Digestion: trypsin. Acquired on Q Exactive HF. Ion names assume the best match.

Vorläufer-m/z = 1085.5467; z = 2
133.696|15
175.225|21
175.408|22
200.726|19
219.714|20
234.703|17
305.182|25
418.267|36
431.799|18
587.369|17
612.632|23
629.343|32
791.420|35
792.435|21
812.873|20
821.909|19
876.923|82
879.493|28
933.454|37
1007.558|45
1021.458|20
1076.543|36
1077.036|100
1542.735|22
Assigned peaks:
y3	305.182
y4	418.267
b5	629.343
b7	879.493
b8	1007.558
b14^2+	812.873
b15^2+	876.923
b16^2+	933.454
p-18^2+	1076.543
p-17^2+	1077.036
Interpretation: MREIVHLQTGQC(cam)GNQIGTK
Confidence: 90%
Mods: carbamidomethylation on C12; Precursor error: +0.3 ppm; Bonds covered: 6 of 18; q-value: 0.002; Precursor neutral mass: 2169.079 Da